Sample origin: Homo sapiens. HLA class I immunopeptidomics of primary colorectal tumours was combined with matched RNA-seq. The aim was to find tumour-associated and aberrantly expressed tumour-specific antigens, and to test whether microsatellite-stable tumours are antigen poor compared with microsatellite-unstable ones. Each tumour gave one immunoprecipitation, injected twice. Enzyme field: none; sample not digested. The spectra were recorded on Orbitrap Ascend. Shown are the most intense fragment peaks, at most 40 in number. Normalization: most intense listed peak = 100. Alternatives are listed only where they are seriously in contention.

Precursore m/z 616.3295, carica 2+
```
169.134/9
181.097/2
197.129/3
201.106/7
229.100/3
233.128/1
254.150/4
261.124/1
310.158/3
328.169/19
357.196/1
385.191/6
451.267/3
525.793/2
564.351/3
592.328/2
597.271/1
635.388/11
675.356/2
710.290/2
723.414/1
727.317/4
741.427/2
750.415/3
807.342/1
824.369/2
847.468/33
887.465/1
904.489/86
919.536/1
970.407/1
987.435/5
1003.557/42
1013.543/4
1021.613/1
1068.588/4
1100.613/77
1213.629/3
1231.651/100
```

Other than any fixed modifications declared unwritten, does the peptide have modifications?
The answer is no.

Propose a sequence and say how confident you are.
MPVGPDAILRY
Assignment confidence: 0.99

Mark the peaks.
451.267 -> y3, 564.351 -> y4, 635.388 -> y5, 750.415 -> y6, 847.468 -> y7, 904.489 -> y8, 1003.557 -> y9, 1100.613 -> y10, 229.100 -> b2, 328.169 -> b3, 385.191 -> b4, 597.271 -> b6, 525.793 -> b10²⁺, 887.465 -> y8-NH3, 310.158 -> b3-H2O, 201.106 -> a2, 357.196 -> a4, 1231.651 -> precursor, 169.134 -> internal-PV-CO, 197.129 -> internal-PV, 254.150 -> internal-PVG